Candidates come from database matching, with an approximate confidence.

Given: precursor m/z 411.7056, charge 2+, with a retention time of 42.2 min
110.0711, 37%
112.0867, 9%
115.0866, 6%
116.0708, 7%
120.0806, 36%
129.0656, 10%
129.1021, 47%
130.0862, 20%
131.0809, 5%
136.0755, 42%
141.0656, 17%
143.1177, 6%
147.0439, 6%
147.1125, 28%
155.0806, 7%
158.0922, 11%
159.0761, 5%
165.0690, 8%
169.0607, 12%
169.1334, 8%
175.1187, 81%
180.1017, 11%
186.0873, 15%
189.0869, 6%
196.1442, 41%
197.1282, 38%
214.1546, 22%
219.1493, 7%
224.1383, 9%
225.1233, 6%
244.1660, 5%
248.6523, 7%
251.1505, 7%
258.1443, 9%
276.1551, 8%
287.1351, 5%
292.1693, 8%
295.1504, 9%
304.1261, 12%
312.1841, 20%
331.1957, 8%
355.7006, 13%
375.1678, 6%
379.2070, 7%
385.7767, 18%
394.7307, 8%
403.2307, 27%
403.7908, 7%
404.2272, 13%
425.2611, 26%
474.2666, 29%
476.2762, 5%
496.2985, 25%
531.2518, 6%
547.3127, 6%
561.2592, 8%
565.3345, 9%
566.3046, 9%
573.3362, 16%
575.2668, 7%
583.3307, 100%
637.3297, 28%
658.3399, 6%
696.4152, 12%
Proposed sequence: ANYAVER (confidence 90%)
Mods: none
Bond coverage: 4 of 6
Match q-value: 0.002
From protein: Transducin beta-like protein 3 (Tbl3, Q8C4J7)
Location: 13-19
Species: Mus musculus
Precursor neutral mass: 821.397 Da
Marked peaks: 112.0867 is imm(R-NH3) | 136.0755 is imm(Y) | 158.0922 is a(2) | 169.0607 is b(2)-NH3 | 175.1187 is y(1) | 186.0873 is b(2) | 287.1351 is y(2)-NH3 | 403.2307 is y(3) | 474.2666 is y(4) | 637.3297 is y(5)

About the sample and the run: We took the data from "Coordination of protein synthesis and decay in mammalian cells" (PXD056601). Species sampled: Mus musculus. Digestion enzyme: trypsin. MS2 spectra: HCD, acquired on Orbitrap Exploris 480.